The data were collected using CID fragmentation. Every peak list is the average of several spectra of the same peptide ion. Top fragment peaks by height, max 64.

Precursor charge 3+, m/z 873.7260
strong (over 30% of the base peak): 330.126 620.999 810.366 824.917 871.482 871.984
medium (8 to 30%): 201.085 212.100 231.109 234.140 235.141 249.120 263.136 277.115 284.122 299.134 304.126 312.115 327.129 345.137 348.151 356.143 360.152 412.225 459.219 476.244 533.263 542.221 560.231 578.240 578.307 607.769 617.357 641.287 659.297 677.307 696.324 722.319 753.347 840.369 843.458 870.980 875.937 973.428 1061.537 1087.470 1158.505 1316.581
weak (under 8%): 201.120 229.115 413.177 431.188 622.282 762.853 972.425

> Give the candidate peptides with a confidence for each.
* EAEFTVYYGTAASAANYGGYGGNASK (0.99)

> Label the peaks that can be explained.
201.09 [b2], 234.14 [y2], 312.12 [b3-H2O], 330.13 [b3], 348.15 [internal-AEF], 459.22 [y5-NH3], 476.24 [y5], 533.26 [y6], 560.23 [b5-H2O], 578.24 [b5], 659.30 [b6-H2O], 677.31 [b6], 696.32 [y7], 753.35 [y8], 810.37 [y9], 840.37 [b7], 973.43 [y10], 1087.47 [y11], 1158.51 [y12], 1316.58 [y14]

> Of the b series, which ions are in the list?
b2, b3, b5, b6 and b7.

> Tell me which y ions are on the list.
y2, y5, y6, y7, y8, y9, y10, y11, y12 and y14.